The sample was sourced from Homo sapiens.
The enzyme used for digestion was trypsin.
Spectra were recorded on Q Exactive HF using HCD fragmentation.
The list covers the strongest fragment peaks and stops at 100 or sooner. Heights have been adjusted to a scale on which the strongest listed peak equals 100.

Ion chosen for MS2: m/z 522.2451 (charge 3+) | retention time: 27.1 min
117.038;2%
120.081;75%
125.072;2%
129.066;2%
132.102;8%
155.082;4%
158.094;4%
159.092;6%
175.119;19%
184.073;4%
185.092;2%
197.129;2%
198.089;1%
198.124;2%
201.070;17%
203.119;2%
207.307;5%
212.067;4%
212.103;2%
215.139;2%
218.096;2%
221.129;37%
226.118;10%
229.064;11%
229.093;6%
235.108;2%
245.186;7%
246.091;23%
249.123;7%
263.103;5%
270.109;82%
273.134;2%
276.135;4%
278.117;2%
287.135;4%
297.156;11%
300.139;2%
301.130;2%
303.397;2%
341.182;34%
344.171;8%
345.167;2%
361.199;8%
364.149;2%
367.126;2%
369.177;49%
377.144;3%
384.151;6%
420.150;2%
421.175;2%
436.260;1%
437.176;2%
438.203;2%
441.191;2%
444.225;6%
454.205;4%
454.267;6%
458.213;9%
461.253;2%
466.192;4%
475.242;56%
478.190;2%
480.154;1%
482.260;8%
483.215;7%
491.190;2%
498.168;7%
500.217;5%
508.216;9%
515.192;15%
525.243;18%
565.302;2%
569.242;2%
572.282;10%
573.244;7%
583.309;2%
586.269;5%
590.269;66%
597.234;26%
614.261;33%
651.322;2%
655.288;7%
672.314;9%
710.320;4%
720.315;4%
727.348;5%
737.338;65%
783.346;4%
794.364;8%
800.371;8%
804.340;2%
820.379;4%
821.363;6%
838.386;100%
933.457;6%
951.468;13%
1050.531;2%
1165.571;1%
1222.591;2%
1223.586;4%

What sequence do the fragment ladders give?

Precursor m/z 522.2451 at 3+ works out to 1563.713 Da neutral mass.

y series | from C-terminus | start H2O + H+ (19.018):
y1 175.119: +156.101 = R
y2 361.199: +186.080 = W
y3 475.242: +114.043 = N
y4 590.269: +115.027 = D
y5 737.338: +147.069 = F
y6 838.386: +101.048 = T
y7 951.468: +113.082 = L/I
y8 1050.531: +99.063 = V
y9 1165.571: +115.040 = D
y10 1222.591: +57.020 = G
What remains between the final y ion and the whole peptide (MH+)? 342.13 = an open gap

Reading the b ions from the N-terminus, with a proton (1.007) as the start:
b2 246.091: +245.084 = a gap that may be M + N (this step gives no order)
b(n) 515.192: +269.101 = an open gap
b(n) 614.261: +99.069 = V
b(n) 727.348: +113.087 = L/I

Between the cleavages of b 246.091 and y 1222.591, by the precursor mass: 97.05 = P

Together the steps give <245.084>PGDVLTFDNWR, with each open stretch written as its mass. L = Leu or Ile.

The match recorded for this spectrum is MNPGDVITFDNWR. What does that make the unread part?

245.084 = MN (calculated 245.083)
Whole peptide: calculated 1563.714 Da, measured 1563.713.

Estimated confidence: confident, 99%
Interpreted peaks: 120.081 -> F immonium, 155.082 -> internal-PG, 158.094 -> y1-NH3+, 159.092 -> W immonium, 175.119 -> y1+, 197.129 -> internal-IT-H2O, 212.103 -> internal-NP, 215.139 -> internal-IT, 218.096 -> a2+, 221.129 -> internal-TF-CO, 229.064 -> b2-NH3+, 235.108 -> internal-FD-CO, 246.091 -> b2+, 249.123 -> internal-TF, 263.103 -> internal-FD, 270.109 -> internal-PGD, 273.134 -> internal-NW-CO, 301.130 -> internal-NW, 344.171 -> y2-NH3+, 361.199 -> y2+, 364.149 -> internal-TFD, 369.177 -> internal-PGDV, 377.144 -> internal-FDN, 384.151 -> internal-NPGD, 458.213 -> y3-NH3+, 475.242 -> y3+, 478.190 -> internal-TFDN, 482.260 -> internal-PGDVI, 498.168 -> b5-NH3+, 515.192 -> b5+, 573.244 -> y4-NH3+, 583.309 -> internal-PGDVIT, 586.269 -> a6+, 590.269 -> y4+, 597.234 -> b6-NH3+, 614.261 -> b6+, 651.322 -> y11-H2O++, 710.320 -> b7-NH3+, 720.315 -> y5-NH3+, 727.348 -> b7+, 737.338 -> y5+, 820.379 -> y6-H2O+, 821.363 -> y6-NH3+, 838.386 -> y6+, 933.457 -> y7-H2O+, 951.468 -> y7+, 1050.531 -> y8+, 1165.571 -> y9+, 1222.591 -> y10+